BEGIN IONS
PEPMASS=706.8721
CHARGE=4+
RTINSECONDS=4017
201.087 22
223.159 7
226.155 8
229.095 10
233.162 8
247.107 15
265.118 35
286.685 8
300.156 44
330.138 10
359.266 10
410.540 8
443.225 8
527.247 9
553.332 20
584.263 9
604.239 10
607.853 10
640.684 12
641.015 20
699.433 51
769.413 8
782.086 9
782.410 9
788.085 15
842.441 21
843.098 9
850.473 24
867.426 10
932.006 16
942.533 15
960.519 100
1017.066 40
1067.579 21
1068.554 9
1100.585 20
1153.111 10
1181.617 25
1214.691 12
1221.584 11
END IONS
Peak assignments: 359.266 = y3, 699.433 = y6, 942.533 = y8, 850.473 = y16++, 932.006 = y17++, 960.519 = y18++, 640.684 = y18+++, 1017.066 = y19++, 1067.579 = y20++, 1153.111 = y22++, 1181.617 = y23++, 788.085 = y23+++, 842.441 = y24+++, 300.156 = b3, 201.087 = int(AE), 226.155 = int(PK), 330.138 = int(GGNT), 553.332 = int(PKDLV), 641.015 = y18+++ iso1
Hits:
* VAEYGGNTLGYGSRSVLGTGWPKDLVK	probable
Modifications: none
Error: +1.3 ppm
Matched intensity: 67%
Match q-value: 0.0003
Source protein: HECT domain E3 ubiquitin protein ligase 4 (Hectd4, E9Q2E4)
Residues: 1124-1150
Precursor neutral mass: 2823.459 Da
Residues the ladder does not order: V1-E3, G6-N7, G12-T19, G20-W21, P22-D24, L25-K27

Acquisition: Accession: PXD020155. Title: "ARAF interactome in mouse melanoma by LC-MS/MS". The sample was sourced from Mus musculus. NP40 lysis; anti-ARAF immunoprecipitation with protein-A magnetic beads; on-bead trypsin/LysC digestion; C18 StageTip desalting; nanoLC on a 50 cm C18 column; Q Exactive HF-X, data-dependent top-20 HCD, label-free. Experimental condition: strain: NRAS-mutated mouse melanoma cells; material: cultured melanoma cells; medium: HAM F-12 with 10% fetal bovine serum; extract: anti-ARAF immunoprecipitation, on-bead tryptic digest. Digestion: trypsin. Data were collected with HCD fragmentation on Q Exactive HF-X.